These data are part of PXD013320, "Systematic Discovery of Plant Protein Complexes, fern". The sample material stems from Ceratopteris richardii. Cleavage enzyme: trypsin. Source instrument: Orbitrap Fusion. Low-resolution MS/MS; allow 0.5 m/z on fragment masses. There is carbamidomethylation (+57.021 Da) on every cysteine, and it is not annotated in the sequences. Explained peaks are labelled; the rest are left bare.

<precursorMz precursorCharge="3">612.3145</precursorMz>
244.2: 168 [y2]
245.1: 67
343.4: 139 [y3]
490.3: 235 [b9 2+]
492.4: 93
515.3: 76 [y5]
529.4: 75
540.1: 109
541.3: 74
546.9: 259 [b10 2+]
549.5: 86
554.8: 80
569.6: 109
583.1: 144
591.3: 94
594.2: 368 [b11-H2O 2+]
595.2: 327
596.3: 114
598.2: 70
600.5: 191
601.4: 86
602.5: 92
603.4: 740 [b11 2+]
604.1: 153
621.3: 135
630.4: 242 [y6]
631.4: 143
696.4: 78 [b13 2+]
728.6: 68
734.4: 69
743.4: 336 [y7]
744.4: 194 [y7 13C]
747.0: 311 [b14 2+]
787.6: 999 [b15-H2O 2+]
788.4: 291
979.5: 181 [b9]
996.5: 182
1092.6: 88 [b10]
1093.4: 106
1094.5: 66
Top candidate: LCGFESVDALIDATVPK
Match confidence: very likely
Modified residues: only the fixed ones
Molecular formula: C81H131N19O27S
Precursor mass error: +1.9 ppm
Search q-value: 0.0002
Protein match: Glycine cleavage system P protein (KP509_33G048300, A0A8T2QQG9)
Organism: Ceratopteris richardii